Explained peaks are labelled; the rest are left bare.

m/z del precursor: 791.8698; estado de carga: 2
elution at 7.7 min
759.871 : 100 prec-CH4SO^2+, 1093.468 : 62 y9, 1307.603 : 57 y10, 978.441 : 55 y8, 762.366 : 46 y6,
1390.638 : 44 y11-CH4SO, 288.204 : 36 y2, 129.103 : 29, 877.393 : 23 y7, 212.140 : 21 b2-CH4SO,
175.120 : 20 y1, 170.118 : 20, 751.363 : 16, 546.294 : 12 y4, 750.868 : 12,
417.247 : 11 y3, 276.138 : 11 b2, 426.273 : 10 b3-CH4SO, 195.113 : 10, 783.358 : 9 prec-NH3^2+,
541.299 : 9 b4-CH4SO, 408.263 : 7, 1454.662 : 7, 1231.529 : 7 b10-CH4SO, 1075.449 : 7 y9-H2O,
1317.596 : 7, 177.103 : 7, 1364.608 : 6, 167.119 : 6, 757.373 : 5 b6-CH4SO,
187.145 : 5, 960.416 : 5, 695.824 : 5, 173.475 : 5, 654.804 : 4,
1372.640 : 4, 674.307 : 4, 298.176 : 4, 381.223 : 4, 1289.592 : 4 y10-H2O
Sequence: KM[Oxidation]K[hydroxyisobutyryl]DTDSEEEIR
Probability correct: 0.90
Other contenders: none found
Mass error: +3.7 ppm
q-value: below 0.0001
Measured neutral mass: 1581.725 Da

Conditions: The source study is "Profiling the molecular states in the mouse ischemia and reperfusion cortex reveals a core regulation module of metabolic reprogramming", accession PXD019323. The sample was obtained from Mus musculus. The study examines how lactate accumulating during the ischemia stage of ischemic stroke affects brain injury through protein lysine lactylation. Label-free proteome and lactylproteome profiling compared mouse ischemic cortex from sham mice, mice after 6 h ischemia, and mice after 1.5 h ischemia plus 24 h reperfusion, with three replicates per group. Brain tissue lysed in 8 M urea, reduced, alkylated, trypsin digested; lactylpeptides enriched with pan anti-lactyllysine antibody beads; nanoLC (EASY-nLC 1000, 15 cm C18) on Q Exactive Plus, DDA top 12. For digestion, trypsin was used. Which instrument and fragmentation? Q Exactive Plus and HCD.